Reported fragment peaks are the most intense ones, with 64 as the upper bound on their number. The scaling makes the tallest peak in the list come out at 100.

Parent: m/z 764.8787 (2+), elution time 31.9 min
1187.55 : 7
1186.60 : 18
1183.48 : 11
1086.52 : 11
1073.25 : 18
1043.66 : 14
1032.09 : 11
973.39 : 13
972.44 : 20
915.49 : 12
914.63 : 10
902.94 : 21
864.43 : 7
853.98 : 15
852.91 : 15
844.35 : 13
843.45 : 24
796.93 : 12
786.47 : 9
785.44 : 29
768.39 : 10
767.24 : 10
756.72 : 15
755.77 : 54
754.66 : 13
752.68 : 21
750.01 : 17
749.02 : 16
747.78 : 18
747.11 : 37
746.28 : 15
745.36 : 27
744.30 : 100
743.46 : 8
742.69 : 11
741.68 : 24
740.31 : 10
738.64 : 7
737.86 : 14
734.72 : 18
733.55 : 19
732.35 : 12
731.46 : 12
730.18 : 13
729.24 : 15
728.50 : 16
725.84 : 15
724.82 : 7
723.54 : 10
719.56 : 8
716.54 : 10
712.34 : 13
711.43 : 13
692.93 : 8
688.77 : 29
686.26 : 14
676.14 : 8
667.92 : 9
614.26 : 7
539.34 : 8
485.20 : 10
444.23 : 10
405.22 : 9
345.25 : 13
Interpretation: NDLTLEVPEIN[Deamidated]DR (0.95)
Modifications: deamidation on N11
Elemental formula: C64H105N17O26
Error: +0.8 ppm
Share of listed intensity explained: 36%
Observed mass: 1527.743 Da
Stretches of unproven order: N1-L3, P8-I10, N11-R13
Matched peaks: y3 = 405.22; b4 = 444.23; b5-18 = 539.34; b6 = 686.26; y6 = 744.30; y6 isotope = 745.36; prec-18^2+ = 755.77; b7-17 = 768.39; b7 = 785.44; b7 isotope = 786.47; y7 = 843.45; y7 isotope = 844.35; b8-18 = 864.43; y8 = 972.44; y8 isotope = 973.39; y10 = 1186.60; y10 isotope = 1187.55

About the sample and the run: Sample organism: Eubacterium limosum. Recorded for this sample: strain: ATCC 8486; genome: CP019962.1; material: cells; treatment: gamma-butyrobetaine as growth substrate; dose: 50 mM; medium: defined anaerobic low salt medium. enzyme=trypsin. For these measurements the instrument was Orbitrap Fusion. Fragment masses are of low resolution, good to about 0.5 m/z.